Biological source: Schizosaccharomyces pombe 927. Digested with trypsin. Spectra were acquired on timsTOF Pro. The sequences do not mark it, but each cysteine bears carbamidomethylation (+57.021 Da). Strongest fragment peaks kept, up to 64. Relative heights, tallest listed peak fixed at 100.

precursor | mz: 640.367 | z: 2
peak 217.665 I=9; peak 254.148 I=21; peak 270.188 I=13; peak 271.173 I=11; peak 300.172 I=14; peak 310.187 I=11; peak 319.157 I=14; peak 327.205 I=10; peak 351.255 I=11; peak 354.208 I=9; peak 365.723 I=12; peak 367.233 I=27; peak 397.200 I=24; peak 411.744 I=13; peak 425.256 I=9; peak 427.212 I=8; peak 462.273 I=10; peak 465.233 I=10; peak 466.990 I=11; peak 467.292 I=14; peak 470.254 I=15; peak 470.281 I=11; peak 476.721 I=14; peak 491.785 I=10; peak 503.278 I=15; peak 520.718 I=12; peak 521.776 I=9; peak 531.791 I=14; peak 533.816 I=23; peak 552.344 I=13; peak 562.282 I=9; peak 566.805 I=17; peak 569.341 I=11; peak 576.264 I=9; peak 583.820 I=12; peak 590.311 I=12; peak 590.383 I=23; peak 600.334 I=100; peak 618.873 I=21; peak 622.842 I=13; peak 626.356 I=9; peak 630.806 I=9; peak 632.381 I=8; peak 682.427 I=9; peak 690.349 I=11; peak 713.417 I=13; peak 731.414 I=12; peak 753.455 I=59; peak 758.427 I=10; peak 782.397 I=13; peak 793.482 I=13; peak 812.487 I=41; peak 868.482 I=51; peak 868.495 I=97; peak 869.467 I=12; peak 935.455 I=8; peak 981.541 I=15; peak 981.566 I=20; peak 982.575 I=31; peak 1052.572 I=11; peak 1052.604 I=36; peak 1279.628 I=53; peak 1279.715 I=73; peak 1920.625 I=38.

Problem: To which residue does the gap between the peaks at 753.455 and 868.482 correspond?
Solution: Spacing 115.027 -> aspartate (D), residue mass 115.027.

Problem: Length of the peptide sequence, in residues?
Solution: The peptide is 11 residues long.

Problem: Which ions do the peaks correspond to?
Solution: 690.349 = b6; 753.455 = y6; 868.482 = y7; 981.566 = y8; 1052.604 = y9

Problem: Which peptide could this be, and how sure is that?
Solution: LNAIDYTTLKK
Assignment confidence: 99%

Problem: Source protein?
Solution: Probable CAAX prenyl protease 1 (SPAC3H1.05, Q10071), residues 462 to 472 (not unique: other genes encoding it, 1).

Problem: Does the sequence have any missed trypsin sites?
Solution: 1 left uncut: after K10.